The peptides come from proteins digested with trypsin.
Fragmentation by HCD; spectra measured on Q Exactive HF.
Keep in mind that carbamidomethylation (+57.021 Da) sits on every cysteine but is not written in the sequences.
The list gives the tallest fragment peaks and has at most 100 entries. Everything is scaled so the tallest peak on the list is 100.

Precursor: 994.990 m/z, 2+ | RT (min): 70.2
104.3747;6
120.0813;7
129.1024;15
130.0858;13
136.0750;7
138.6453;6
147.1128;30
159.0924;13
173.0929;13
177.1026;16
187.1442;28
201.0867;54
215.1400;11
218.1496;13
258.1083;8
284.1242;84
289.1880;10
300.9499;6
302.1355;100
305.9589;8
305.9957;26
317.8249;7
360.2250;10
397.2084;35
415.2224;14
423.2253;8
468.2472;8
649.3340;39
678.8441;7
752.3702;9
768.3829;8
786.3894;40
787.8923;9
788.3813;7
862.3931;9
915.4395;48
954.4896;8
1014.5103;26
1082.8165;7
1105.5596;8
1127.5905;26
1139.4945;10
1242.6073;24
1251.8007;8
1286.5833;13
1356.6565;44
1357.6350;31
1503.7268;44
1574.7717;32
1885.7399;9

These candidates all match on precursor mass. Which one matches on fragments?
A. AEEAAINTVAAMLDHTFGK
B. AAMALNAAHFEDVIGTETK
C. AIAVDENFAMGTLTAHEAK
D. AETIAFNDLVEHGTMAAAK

Answer: D
The b and y ions that match come to 2 for A, 1 for B, 2 for C and 20 for D.

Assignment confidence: almost certain, 99%
Matched peaks:
- y1 +K, 147.1128
- y2 +A, 218.1496
- y3 +A, 289.1880
- y4 +A, 360.2250
- y7 +GTM, 649.3340
- y8 +H, 786.3894
- y9 +E, 915.4395
- y10 +V, 1014.5103
- y11 +L, 1127.5905
- y12 +D, 1242.6073
- y13 +N, 1356.6565
- y13++, 678.8441
- y14 +F, 1503.7268
- y14++, 752.3702
- y15 +A, 1574.7717
- y15++, 787.8923
- b2 +AE, 201.0867
- b3 +T, 302.1355
- b4 +I, 415.2224
- b8, 862.3931
- y1-H2O, 129.1024
- y1-NH3, 130.0858
- y8-H2O, 768.3829
- b3-H2O, 284.1242
- b4-H2O, 397.2084
- b5-H2O, 468.2472
- a2, 173.0929
- internal TI-CO, 187.1442
- internal TI, 215.1400
- imm(F), 120.0813